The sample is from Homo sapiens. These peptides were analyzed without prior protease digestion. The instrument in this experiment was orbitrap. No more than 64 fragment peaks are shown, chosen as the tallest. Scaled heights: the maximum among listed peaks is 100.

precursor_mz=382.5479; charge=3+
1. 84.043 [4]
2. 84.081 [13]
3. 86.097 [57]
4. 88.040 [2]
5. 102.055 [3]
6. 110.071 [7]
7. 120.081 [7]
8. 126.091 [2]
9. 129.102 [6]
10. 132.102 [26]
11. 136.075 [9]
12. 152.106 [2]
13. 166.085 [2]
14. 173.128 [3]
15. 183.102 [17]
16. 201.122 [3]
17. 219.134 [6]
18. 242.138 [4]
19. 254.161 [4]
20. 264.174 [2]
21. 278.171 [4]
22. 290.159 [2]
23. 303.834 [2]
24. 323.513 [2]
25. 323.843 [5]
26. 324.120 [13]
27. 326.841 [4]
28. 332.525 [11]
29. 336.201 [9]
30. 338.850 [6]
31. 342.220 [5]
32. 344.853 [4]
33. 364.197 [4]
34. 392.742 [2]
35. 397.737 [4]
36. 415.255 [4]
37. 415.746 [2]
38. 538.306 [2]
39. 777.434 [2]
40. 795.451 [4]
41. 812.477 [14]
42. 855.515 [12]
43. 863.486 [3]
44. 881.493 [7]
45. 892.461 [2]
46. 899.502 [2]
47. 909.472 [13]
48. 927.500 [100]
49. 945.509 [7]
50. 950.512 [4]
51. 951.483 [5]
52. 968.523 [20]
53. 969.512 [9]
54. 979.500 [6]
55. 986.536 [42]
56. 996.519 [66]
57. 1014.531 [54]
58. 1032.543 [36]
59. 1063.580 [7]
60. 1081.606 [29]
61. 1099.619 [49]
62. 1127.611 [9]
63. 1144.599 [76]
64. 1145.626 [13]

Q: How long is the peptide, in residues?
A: Residue count: 9.

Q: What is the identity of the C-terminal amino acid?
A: L/I, that is, leucine or isoleucine.

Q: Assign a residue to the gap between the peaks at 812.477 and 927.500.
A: The residue mass of aspartate (D) is 115.027, which matches the gap of 115.023.

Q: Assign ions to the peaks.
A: 132.102 [y_1 +L]; 219.134 [y_2 +S]; 278.171 [b_4++]; 342.220 [b_5++ +K]; 812.477 [b_6 +E]; 927.500 [b_7 +D]; 1014.531 [b_8 +S]; 201.122 [y_2-H2O]; 538.306 [b_4-NH3]; 795.451 [b_6-NH3]; 397.737 [b_6-H2O++]; 996.519 [b_8-H2O]; 899.502 [a_7]; 986.536 [a_8]; 1145.626 [p]; 84.043 [Imm-E-H2O]; 84.081 [Imm-K-NH3]; 86.097 [Imm-L/I]; 88.040 [Imm-D]; 102.055 [Imm-E]

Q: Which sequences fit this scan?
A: RLREKEDSL, 99%

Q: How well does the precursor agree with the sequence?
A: Theory gives m/z 382.5473; the error is then +1.6 ppm.